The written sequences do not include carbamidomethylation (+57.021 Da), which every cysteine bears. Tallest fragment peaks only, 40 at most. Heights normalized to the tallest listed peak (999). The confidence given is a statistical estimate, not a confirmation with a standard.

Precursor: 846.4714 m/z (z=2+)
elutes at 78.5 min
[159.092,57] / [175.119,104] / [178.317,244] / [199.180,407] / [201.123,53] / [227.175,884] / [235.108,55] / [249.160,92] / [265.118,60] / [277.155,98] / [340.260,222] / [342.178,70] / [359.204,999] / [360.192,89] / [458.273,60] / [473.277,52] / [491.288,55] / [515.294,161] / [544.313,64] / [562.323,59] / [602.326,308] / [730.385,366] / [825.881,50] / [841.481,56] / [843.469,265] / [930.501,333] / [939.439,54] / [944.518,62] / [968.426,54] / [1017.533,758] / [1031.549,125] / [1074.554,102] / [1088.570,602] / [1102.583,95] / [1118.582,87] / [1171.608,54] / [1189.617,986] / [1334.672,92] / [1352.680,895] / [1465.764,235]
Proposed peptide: unassigned
Neutral mass: 1690.928 Da

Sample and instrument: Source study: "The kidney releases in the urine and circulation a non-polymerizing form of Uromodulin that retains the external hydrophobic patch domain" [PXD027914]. The sample was prepared from Homo sapiens. Conditions of this sample: method: Orbitrap Fusion Lumos, trypsin digest, EThcD. Proteins were proteolysed with trypsin. Fragmentation = HCD.